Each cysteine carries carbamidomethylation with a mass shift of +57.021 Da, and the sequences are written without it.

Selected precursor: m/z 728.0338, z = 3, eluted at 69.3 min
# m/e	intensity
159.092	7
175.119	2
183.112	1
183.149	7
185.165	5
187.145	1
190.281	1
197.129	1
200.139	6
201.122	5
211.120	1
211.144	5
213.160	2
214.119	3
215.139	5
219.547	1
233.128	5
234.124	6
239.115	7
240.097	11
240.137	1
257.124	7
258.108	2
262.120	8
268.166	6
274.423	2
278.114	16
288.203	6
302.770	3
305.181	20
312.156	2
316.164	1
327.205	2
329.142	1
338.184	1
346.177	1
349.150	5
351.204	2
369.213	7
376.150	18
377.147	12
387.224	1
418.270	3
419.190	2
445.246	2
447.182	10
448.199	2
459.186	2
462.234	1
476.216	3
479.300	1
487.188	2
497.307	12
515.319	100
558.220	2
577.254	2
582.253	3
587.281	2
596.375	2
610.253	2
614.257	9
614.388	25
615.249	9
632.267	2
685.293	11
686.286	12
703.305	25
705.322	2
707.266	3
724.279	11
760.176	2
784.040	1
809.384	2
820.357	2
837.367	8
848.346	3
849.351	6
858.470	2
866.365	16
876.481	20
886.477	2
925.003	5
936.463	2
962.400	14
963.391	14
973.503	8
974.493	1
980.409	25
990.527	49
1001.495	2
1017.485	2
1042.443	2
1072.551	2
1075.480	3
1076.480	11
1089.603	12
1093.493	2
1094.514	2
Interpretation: QQPYDAYNLVNFDVPIGTK (99%)
Modifications: none | Precursor mass error: +2.4 ppm | Backbone bonds with an ion: 12 of 18 | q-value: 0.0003 | Protein: Complex I-49kD (ND-49, Q9V4E0) | Position in protein: 310-328 | Taxon: Drosophila melanogaster | Order not fixed by the main ion series: P3-D5, F12-D13, G17-K19
Peak identities: 183.149 internal PI-CO, 185.165 internal LV-CO, 197.129 internal VP, 201.122 y4-NH3²⁺, 211.144 internal PI, 213.160 internal LV, 214.119 internal VN, 234.124 internal NF-CO, 239.115 b2-H2O, 240.097 b2-NH3, 257.124 b2, 262.120 internal NF, 268.166 internal PIG, 278.114 internal YN, 305.181 y3, 312.156 internal DVP, 327.205 internal NLV, 349.150 internal AYN, 369.213 internal PIGT, 376.150 internal PYD, 377.147 internal NFD, 418.270 y4, 462.234 internal AYNL, 476.216 internal VNFD, 497.307 y5-H2O, 515.319 y5, 596.375 y6-H2O, 610.253 internal PYDAY, 614.257 b5-H2O, 614.388 y6, 615.249 b5-NH3, 632.267 b5, 685.293 b6-H2O, 686.286 b6-NH3, 703.305 b6, 849.351 b7-NH3, 858.470 y8-H2O, 866.365 b7, 876.481 y8, 962.400 b8-H2O, 963.391 b8-NH3, 973.503 y9-NH3, 980.409 b8, 990.527 y9, 1075.480 b9-H2O, 1076.480 b9-NH3, 1089.603 y10, 1093.493 b9

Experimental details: Species: Drosophila melanogaster. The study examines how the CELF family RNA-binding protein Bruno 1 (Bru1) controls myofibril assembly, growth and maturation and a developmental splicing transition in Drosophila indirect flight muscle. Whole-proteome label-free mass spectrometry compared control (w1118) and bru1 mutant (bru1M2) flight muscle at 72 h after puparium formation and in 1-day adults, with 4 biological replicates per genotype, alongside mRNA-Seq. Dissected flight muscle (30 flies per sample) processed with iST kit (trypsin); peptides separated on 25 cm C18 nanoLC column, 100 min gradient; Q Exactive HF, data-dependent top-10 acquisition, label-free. Sample conditions: material: flight muscle. enzyme=trypsin. Setup: Q Exactive HF, HCD.